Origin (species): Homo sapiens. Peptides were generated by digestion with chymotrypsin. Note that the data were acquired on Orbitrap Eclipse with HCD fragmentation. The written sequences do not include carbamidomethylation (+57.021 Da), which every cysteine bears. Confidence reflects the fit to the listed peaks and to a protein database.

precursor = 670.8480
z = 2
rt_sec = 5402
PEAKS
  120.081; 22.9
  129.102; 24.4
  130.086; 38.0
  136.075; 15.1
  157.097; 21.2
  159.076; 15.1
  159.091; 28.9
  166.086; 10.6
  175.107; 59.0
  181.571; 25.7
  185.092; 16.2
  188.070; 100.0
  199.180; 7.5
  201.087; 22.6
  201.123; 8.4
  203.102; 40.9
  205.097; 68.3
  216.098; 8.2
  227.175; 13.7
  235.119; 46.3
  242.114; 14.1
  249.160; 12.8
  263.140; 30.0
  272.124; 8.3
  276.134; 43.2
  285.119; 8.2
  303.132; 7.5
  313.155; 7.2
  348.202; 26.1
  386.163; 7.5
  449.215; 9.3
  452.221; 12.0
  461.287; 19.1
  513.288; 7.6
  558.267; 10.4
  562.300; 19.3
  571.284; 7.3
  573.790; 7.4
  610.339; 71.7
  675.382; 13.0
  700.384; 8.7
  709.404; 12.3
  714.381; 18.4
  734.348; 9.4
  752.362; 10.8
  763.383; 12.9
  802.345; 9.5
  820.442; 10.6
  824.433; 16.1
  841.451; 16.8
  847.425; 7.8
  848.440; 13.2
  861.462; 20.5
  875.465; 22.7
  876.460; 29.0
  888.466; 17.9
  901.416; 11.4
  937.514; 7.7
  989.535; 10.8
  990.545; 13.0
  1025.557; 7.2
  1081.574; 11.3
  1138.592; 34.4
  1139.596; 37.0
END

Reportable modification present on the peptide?
No modification to report.

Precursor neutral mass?
The expression (m/z − 1.00728) × 2 evaluates to 1339.681 Da.

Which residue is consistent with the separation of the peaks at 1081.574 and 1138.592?
The separation is 57.018, consistent with glycine (G) at residue mass 57.021.

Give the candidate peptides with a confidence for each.
TTGGSLDVPHIIM (secure)

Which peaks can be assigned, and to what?
175.107 = a(2), 185.092 = b(2)-H2O, 203.102 = b(2), 216.098 = internal-TGG, 242.114 = b(3)-H2O, 263.140 = y(2), 303.132 = internal-TGGS, 348.202 = internal-PHI, 386.163 = b(5)-H2O, 449.215 = internal-DVPH, 461.287 = internal-PHII, 513.288 = y(4), 610.339 = y(5), 709.404 = y(6), 824.433 = y(7), 937.514 = y(8), 1081.574 = y(10), 1138.592 = y(11), 1139.596 = y(11) M+1

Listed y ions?
y2, y4, y5, y6, y7, y8, y10 and y11.